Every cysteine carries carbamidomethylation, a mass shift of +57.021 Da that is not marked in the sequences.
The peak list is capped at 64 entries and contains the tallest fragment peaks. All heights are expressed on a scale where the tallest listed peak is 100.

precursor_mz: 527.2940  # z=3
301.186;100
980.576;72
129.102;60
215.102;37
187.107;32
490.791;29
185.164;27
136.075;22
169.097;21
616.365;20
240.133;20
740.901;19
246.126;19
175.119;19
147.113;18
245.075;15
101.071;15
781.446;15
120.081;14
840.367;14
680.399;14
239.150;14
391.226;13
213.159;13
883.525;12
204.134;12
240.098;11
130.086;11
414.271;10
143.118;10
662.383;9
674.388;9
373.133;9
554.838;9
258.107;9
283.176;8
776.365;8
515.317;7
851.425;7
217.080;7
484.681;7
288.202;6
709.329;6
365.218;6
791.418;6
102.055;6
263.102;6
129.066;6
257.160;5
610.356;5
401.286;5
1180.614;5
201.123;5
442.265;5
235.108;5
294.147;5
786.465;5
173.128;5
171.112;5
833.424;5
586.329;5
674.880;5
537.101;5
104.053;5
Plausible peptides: {"VDEQKPPGITTLPGK": "99%"}
Calculated mass: 1578.8617 Da
Precursor error: -1.0 ppm
Explained intensity: 64%
Cleavages seen: 13 of 14
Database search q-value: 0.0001
Ions assigned:
301.186;100 [y3]
980.576;72 [y10]
129.102;60 [y1-18]
215.102;37 [b2]
187.107;32 [a2]
490.791;29 [y10^2+]
185.164;27 [none]
136.075;22 [none]
169.097;21 [none]
616.365;20 [y6]
240.133;20 [none]
740.901;19 [y14^2+]
246.126;19 [none]
175.119;19 [none]
147.113;18 [y1]
245.075;15 [int. DE]
101.071;15 [immonium Q]
781.446;15 [none]
120.081;14 [none]
840.367;14 [none]
680.399;14 [none]
239.150;14 [none]
391.226;13 [none]
213.159;13 [none]
883.525;12 [y9]
204.134;12 [y2]
240.098;11 [int. EQ-18]
130.086;11 [y1-17]
414.271;10 [y4]
143.118;10 [int. GI-28]
662.383;9 [none]
674.388;9 [y13-18^2+]
373.133;9 [int. DEQ]
554.838;9 [y11^2+]
258.107;9 [int. EQ]
283.176;8 [y3-18]
776.365;8 [none]
515.317;7 [y5]
851.425;7 [b8]
217.080;7 [int. DE-28]
484.681;7 [none]
288.202;6 [none]
709.329;6 [none]
365.218;6 [int. PPGI]
791.418;6 [none]
102.055;6 [immonium E]
263.102;6 [none]
129.066;6 [none]
257.160;5 [int. QK]
610.356;5 [y12-17^2+]
401.286;5 [none]
1180.614;5 [none]
201.123;5 [none]
442.265;5 [y9^2+]
235.108;5 [none]
294.147;5 [none]
786.465;5 [y8]
173.128;5 [none]
171.112;5 [int. GI]
833.424;5 [none]
586.329;5 [none]
674.880;5 [y13-17^2+]
537.101;5 [none]
104.053;5 [none]

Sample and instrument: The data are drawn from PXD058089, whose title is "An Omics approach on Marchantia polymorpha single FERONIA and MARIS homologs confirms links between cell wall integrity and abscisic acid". Source species: Marchantia polymorpha. Experimental condition: run type: fraction series; material: thallus with rhizoids; pooled conditions: Tak-1, Tak-2, Mpfer-1, Mpmri-1; extract: strong cation exchange fractionation; fraction: SCX fraction 5. The peptides result from digestion with trypsin. Setup: Q Exactive Plus, HCD.